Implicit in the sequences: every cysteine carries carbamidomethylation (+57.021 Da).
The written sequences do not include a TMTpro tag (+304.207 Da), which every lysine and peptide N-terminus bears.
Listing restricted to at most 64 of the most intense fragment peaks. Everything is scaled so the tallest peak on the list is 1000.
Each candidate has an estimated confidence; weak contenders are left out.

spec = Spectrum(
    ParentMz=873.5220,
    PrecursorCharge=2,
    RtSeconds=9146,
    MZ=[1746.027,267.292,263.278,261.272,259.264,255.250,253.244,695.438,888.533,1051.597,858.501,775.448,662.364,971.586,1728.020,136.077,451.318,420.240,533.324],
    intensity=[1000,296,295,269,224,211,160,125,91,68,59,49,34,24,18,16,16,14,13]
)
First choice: DIELLYPFK (high)
Elemental formula: C72[13C]14H134N12[15N]4O21
Mass error: +1.9 ppm
Precursor neutral mass: 1745.029 Da
Fragment ions: 136.077 is Y immonium, 420.240 is b1, 451.318 is y1, 533.324 is b2, 662.364 is b3, 695.438 is y3, 775.448 is b4, 858.501 is y4, 888.533 is b5, 971.586 is y5, 1051.597 is b6, 1746.027 is p

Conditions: Source species: Cricetulus griseus. Sample details: run type: fraction series; strain: CHO-K1 GS; material: cells; extract: tryptic peptides, high pH reversed-phase fraction; fraction: fraction 3. Enzyme used for proteolysis: trypsin. Measured on timsTOF Pro.